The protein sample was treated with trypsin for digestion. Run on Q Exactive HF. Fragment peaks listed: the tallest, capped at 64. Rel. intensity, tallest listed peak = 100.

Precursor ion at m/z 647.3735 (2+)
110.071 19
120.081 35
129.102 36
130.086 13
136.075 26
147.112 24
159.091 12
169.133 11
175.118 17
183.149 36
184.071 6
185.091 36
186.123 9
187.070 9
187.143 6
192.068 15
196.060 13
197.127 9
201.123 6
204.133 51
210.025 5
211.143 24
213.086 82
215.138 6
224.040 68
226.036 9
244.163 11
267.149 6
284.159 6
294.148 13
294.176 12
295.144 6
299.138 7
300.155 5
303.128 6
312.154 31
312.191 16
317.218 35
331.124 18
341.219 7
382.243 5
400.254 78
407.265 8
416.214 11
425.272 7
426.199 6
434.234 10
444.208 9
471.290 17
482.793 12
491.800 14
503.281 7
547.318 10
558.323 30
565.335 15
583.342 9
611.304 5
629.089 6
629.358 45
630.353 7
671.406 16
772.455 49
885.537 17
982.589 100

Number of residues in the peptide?
Residue count: 13.

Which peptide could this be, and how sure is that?
1. DPVPLTISAPVGK (prob. 99%)

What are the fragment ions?
m/z 147.112: y1
m/z 204.133: y2
m/z 400.254: y4
m/z 471.290: y5
m/z 558.323: y6
m/z 671.406: y7
m/z 772.455: y8
m/z 885.537: y9
m/z 982.589: y10
m/z 491.800: y10²⁺
m/z 213.086: b2
m/z 312.154: b3
m/z 129.102: y1-H2O
m/z 130.086: y1-NH3
m/z 186.123: y2-H2O
m/z 382.243: y4-H2O
m/z 482.793: y10-H2O²⁺
m/z 185.091: a2
m/z 284.159: a3
m/z 169.133: internal PV-CO
m/z 183.149: internal PL-CO
m/z 187.143: internal LT-CO
m/z 197.127: internal PV
m/z 201.123: internal IS
m/z 211.143: internal PL
m/z 215.138: internal LT
m/z 312.191: internal PLT
m/z 407.265: internal PVPL
m/z 425.272: internal PLTI
m/z 583.342: internal PLTISA